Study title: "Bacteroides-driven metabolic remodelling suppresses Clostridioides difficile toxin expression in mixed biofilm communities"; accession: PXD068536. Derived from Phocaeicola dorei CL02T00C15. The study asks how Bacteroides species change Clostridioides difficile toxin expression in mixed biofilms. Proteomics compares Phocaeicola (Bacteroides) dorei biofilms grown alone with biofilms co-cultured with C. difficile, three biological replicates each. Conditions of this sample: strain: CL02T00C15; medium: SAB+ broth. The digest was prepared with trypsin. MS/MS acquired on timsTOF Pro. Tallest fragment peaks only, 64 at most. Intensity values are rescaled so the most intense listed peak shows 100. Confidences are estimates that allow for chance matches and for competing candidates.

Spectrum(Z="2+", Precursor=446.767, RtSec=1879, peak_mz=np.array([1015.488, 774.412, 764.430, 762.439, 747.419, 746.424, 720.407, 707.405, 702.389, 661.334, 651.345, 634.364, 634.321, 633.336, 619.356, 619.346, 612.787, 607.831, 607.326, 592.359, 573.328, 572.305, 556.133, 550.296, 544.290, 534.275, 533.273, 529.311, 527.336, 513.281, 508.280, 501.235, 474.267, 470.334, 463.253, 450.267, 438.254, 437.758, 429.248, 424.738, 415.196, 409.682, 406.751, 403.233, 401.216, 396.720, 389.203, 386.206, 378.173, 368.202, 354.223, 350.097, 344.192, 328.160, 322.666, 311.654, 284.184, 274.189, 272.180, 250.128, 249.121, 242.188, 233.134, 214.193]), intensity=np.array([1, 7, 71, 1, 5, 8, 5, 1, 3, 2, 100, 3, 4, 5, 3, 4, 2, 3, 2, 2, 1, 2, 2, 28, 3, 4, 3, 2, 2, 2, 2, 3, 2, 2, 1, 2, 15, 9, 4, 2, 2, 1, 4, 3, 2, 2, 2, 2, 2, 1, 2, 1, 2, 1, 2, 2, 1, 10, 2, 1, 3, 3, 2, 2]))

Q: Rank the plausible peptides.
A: KLTFEVR - near certain, 99%

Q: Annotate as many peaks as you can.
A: 274.189 y2 | 403.233 y3 | 550.296 y4 | 651.345 y5 | 764.430 y6 | 242.188 b2 | 619.346 b5 | 386.206 y3-NH3 | 533.273 y4-NH3 | 633.336 y5-H2O | 634.321 y5-NH3 | 746.424 y6-H2O | 214.193 a2 | 437.758 p-H2O²⁺ | 438.254 p-NH3²⁺

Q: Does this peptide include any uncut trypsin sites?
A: Missed after K1; count 1.

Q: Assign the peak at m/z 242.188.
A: The peak at m/z 242.188 is assigned to b2, which represents the first 2 residues (KL), charge 1+.